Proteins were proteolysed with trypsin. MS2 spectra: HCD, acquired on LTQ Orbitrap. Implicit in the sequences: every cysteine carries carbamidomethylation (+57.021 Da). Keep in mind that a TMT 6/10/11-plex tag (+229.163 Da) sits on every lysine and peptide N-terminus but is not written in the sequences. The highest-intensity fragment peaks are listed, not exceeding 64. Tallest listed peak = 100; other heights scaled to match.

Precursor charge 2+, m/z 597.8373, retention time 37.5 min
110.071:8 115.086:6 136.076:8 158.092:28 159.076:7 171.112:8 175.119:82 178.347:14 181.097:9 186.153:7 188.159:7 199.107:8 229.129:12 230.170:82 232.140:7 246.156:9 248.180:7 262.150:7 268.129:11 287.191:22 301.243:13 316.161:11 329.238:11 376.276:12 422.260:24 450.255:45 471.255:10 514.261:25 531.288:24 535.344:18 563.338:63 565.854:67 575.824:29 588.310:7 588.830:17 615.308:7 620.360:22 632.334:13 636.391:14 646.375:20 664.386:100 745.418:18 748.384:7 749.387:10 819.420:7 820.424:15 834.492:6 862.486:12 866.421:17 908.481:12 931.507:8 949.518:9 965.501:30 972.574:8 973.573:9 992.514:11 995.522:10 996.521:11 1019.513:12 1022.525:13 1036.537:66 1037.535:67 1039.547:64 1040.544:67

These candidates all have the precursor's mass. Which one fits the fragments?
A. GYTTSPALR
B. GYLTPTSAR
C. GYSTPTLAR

Option B. Tally of matched b and y ions: 5 for A, 12 for B and 7 for C.

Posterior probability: 99%
Ions assigned:
| m/z | ion |
|---|---|
| 136.076 | Imm-Y |
| 158.092 | y1-NH3 |
| 159.076 | internal-SA |
| 171.112 | internal-TP-CO |
| 175.119 | y1 |
| 181.097 | internal-TP-H2O |
| 199.107 | internal-TP |
| 229.129 | y2-NH3 |
| 230.170 | tag ion |
| 246.156 | y2 |
| 287.191 | b1 |
| 316.161 | y3-NH3 |
| 422.260 | a2 |
| 450.255 | b2 |
| 514.261 | y5-NH3 |
| 531.288 | y5 |
| 535.344 | a3 |
| 563.338 | b3 |
| 588.830 | prec-H2O++ |
| 615.308 | y6-NH3 |
| 632.334 | y6 |
| 636.391 | a4 |
| 646.375 | b4-H2O |
| 664.386 | b4 |
| 745.418 | y7 |
| 834.492 | a6 |
| 862.486 | b6 |
| 908.481 | y8 |
| 931.507 | b7-H2O |
| 949.518 | b7 |